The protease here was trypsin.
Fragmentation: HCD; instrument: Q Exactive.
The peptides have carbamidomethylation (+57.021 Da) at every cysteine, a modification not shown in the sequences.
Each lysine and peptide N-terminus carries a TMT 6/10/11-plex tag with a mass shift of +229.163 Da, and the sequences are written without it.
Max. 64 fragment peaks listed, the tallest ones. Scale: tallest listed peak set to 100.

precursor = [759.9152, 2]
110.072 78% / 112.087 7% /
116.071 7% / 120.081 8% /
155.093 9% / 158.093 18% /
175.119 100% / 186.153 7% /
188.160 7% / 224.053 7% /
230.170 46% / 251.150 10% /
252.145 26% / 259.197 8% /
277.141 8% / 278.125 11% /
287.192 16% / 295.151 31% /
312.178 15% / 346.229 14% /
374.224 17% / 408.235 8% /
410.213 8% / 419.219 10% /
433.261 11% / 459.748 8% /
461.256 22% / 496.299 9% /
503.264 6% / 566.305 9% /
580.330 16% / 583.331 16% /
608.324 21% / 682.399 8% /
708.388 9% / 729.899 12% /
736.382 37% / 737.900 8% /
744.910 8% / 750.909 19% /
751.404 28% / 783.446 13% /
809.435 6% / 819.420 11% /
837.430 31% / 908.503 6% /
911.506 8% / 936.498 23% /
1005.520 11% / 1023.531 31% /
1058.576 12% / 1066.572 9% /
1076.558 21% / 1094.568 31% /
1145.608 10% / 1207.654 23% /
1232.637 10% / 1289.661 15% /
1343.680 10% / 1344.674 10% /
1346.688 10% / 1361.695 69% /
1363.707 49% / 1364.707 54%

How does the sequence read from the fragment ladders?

Precursor: m/z 759.9152; charge: 2+; neutral mass: 1517.816 Da.

y ladder, read from the C-terminal end, beginning with water plus a proton (19.018):
y1 175.119: +156.101 = R
y2 312.178: +137.059 = H
y4 496.299: +184.121 = tentatively A + L/I, order unknown
y5 583.331: +87.032 = S
y6 682.399: +99.068 = V
y7 783.446: +101.047 = T
y8 911.506: +128.060 = Q
y9 1058.576: +147.070 = F
y10 1145.608: +87.032 = S
y11 1232.637: +87.029 = S
Gap from the last y ion to MH+: 286.19 = G with the terminal +229.16

b fragments, read from the N-terminus, starting with one proton (1.007):
b1 287.192: +286.185 = G with the terminal +229.16
b2 374.224: +87.032 = S
b3 461.256: +87.032 = S
b4 608.324: +147.068 = F
b5 736.382: +128.058 = Q
b6 837.430: +101.048 = T
b7 936.498: +99.068 = V
b8 1023.531: +87.033 = S
b9 1094.568: +71.037 = A
b10 1207.654: +113.086 = L/I
Mass difference, last b ion to MH+ minus H2O: 293.16 = tentatively H + R, order unknown

Answer: the peptide is GSSFQTVSALHR, with calculated mass 1517.815 Da. Telling L from I takes more than these masses.

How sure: high, 99%
Fragment annotation: imm H 110.072, imm R-NH3 112.087, imm F 120.081, y1-NH3 158.093, y1 175.119, cleaved tag 230.170, int. LH 251.150, a1 259.197, b1 287.192, y2-NH3 295.151, y2 312.178, a2 346.229, b2 374.224, y3-NH3 408.235, a3 433.261, b3 461.256, y4 496.299, y5-NH3 566.305, a4 580.330, y5 583.331, b4 608.324, y6 682.399, a5 708.388, b5 736.382, prec-H2O++ 750.909, prec-NH3++ 751.404, y7 783.446, a6 809.435, b6-H2O 819.420, b6 837.430, a7 908.503, y8 911.506, b7 936.498, b8-H2O 1005.520, b8 1023.531, y9 1058.576, a9 1066.572, b9-H2O 1076.558, b9 1094.568, y10 1145.608, b10 1207.654, y11 1232.637